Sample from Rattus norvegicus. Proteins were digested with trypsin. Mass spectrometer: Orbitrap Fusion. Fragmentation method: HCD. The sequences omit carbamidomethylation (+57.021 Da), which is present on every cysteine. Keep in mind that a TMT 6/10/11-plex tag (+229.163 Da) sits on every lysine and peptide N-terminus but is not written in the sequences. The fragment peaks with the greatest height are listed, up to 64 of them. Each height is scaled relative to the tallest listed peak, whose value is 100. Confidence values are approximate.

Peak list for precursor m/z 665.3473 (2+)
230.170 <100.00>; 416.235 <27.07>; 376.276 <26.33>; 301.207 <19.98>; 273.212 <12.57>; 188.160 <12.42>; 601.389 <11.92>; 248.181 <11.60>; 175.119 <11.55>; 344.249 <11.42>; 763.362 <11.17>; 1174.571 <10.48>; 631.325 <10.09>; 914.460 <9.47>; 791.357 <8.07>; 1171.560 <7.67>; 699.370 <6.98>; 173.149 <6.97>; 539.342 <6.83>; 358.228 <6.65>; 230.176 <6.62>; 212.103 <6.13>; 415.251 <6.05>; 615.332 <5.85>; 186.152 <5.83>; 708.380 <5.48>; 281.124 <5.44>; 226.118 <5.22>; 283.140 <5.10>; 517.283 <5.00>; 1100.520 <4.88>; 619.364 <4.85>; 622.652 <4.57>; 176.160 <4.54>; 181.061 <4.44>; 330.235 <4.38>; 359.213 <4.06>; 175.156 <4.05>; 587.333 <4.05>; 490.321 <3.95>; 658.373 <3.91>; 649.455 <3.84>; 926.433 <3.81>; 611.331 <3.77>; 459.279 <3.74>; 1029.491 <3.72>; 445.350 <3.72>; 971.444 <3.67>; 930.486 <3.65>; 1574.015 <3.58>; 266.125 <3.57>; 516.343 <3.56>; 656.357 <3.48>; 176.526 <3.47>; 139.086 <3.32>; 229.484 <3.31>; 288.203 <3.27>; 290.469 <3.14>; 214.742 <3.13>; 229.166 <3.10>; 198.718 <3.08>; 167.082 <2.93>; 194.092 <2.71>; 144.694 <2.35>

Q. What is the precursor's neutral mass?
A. 1328.680 Da, i.e. (m/z − 1.00728) × 2.

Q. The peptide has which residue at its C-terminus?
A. That is lysine (K).

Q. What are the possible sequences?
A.
#1 ADTNCYK (prob. 99%)

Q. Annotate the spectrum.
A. cleaved tag at 230.17, b(2) at 416.24, y(1) at 376.28, b(1) at 301.21, a(1) at 273.21, a(5) at 763.36, b(4) at 631.33, y(5) at 914.46, b(5) at 791.36, y(3) at 699.37, y(2) at 539.34, b(3) at 517.28, y(6) at 1029.49

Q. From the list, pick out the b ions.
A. b1, b2, b3, b4 and b5.

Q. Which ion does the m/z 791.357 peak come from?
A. The peak at m/z 791.357 is the ion b(5), which here means the first 5 residues (ADTNC), charge 1+.